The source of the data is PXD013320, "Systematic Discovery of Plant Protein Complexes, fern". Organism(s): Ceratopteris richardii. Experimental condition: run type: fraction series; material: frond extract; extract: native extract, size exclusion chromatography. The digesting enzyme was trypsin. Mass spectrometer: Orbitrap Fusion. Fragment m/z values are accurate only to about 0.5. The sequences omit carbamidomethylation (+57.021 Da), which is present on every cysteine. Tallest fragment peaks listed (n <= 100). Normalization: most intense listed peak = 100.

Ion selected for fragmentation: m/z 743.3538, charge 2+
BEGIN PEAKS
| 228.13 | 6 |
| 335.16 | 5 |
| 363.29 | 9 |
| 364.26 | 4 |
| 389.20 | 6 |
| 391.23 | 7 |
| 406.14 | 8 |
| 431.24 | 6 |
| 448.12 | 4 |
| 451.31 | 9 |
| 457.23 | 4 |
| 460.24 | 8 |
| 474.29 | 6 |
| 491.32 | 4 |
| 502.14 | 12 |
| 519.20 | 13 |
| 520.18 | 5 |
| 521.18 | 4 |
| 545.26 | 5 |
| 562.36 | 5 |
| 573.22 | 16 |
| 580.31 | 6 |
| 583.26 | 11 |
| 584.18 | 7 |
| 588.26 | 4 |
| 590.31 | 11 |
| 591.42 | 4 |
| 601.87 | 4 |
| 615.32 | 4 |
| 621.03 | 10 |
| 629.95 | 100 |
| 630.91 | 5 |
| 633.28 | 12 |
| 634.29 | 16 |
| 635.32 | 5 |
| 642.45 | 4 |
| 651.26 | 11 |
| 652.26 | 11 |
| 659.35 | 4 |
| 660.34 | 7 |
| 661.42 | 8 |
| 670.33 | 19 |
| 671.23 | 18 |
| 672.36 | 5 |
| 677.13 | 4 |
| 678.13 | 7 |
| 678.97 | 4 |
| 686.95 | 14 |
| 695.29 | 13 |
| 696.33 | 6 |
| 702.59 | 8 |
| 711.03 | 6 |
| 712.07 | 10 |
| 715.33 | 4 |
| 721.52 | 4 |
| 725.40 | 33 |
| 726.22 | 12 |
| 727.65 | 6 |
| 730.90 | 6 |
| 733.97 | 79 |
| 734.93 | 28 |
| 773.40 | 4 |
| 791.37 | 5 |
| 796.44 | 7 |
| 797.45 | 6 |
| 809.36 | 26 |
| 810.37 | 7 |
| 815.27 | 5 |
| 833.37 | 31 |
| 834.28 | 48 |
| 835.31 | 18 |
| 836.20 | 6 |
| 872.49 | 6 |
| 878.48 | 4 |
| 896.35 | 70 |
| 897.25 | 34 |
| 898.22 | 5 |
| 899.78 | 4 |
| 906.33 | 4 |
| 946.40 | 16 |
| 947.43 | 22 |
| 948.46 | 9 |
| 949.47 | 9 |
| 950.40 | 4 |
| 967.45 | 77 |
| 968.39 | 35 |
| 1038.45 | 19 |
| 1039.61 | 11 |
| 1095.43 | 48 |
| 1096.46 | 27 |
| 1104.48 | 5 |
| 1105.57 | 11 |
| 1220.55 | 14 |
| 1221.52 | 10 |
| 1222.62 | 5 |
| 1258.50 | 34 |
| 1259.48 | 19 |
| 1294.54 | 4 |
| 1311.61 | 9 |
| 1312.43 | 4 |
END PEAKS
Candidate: INYGAASNDEYIR (almost certain, 99%)
Modifications: none | Chemical formula: C64H96N18O23 | Share of listed intensity explained: 56% | Cleavages seen: 11 of 12 | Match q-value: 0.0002
Peak annotations:
y3 451.31
y4 580.31
y5 695.29
y6 809.36
y7 896.35
y8 967.45
y9 1038.45
y10 1095.43
y11 1258.50
y11^2 629.95
y12^2 686.95
b2 228.13
b3 391.23
b4 448.12
b5 519.20
b6 590.31
b9 906.33
b12 1311.61
b4-17 431.24
b5-17 502.14
b6-17 573.22
b7-18 659.35
b7-17 660.34
b8-18 773.40
b12-17 1294.54
a3 363.29
prec-18^2 733.97
b5 iso1 520.18
b6 iso1 591.42
y5 iso1 696.33
y6 iso1 810.37
y7 iso1 897.25
y8 iso1 968.39
y9 iso1 1039.61
y10 iso1 1096.46
y11 iso1 1259.48
b12 iso1 1312.43